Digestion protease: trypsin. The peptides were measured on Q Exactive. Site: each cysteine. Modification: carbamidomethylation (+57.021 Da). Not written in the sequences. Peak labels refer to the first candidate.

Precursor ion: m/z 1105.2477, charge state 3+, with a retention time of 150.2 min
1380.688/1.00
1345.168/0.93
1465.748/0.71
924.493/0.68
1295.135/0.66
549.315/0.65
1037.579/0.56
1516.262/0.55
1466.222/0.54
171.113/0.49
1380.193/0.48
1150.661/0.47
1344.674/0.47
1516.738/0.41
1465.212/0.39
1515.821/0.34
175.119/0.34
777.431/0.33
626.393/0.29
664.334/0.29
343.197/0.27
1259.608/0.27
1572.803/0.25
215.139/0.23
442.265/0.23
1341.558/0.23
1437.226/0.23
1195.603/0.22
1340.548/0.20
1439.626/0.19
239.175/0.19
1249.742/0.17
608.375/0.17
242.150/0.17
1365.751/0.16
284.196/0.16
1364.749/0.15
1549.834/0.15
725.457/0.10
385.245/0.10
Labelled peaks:
* 175.12 = y1 +R
* 549.32 = y4 +NIF
* 664.33 = y5 +D
* 777.43 = y6 +I
* 924.49 = y7 +F
* 1037.58 = y8 +L
* 1150.66 = y9 +L
* 1249.74 = y10 +V
* 1364.75 = y11 +D
* 1549.83 = y13 +GQ
* 1259.61 = y20(2+)
* 1295.14 = y21(2+) +A
* 1344.67 = y22(2+) +V
* 1380.19 = y23(2+) +A
* 171.11 = b2 +VA
* 284.20 = b3 +L
* 385.25 = b4 +T
* 442.27 = b5 +G
* 626.39 = b7 +LA
* 725.46 = b8 +V
* 1195.60 = b22(2+)
* 608.38 = b7-H2O
* 215.14 = int(LT)
* 242.15 = int(GLA)
* 343.20 = int(ALTG)
* 1345.17 = y22(2+) M+1
* 1365.75 = y11 M+1
* 1380.69 = y23(2+) M+1
Peptide: VALTGLAVAEYFRDEEGQDVLLFIDNIFR
Assignment confidence: fairly confident, 90%
PTMs: none; Theoretical neutral mass: 3312.7030 Da; Share of listed intensity explained: 71%; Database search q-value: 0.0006; Neutral mass: 3312.721 Da; Order not fixed by the main ion series: V1-A2, E10-E16, G17-Q18, N26-F28